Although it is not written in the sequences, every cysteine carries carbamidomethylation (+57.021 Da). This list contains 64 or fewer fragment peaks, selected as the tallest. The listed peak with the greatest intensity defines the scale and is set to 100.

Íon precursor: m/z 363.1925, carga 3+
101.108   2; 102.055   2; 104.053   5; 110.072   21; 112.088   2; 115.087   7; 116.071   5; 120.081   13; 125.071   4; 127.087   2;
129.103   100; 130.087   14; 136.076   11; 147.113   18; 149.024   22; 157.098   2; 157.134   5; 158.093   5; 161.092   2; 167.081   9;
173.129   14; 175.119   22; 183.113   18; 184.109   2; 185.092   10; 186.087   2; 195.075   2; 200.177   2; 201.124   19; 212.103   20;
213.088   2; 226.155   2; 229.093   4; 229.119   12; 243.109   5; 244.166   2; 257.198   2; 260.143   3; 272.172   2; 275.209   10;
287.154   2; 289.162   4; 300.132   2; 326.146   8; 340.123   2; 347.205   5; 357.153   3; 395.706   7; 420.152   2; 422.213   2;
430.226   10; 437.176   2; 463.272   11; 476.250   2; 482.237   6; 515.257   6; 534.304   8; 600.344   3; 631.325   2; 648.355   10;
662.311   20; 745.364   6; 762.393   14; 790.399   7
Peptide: IDPNNAGMKK (almost certain, 99%)
Molecular formula: C45H78N14O15S | Mass error: +6.0 ppm | Matched intensity: 48% | Protein match: Heat shock protein STI1 (NCU00714, Q7SET2) | Residues: 101-110 | Precursor neutral mass: 1086.556 Da | Residues the ladder does not order: I1-D2, G7-M8
What each peak is:
m/z 101.11: imm. K
m/z 104.05: imm. M
m/z 129.10: y1-H2O
m/z 130.09: y1-NH3
m/z 147.11: y1
m/z 201.12: a2
m/z 229.12: b2
m/z 243.11: NAG internal
m/z 257.20: y2-H2O
m/z 275.21: y2
m/z 287.15: y8³⁺
m/z 300.13: NNA internal
m/z 326.15: PNN internal
m/z 357.15: NNAG internal
m/z 430.23: y8²⁺
m/z 463.27: y4
m/z 534.30: y5
m/z 631.33: y6-NH3
m/z 648.36: y6
m/z 745.36: y7-NH3
m/z 762.39: y7

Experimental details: organism=Neurospora crassa. Recorded for this sample: strain: FGSC 2489; genotype: wild type; medium: Vogel's salts, pre-grown on 2% sucrose; treatment: D-galacturonic acid + L-rhamnose; dose: 1 mM each; time: 2 minute. Proteolytic enzyme: trypsin. Acquired on Q Exactive.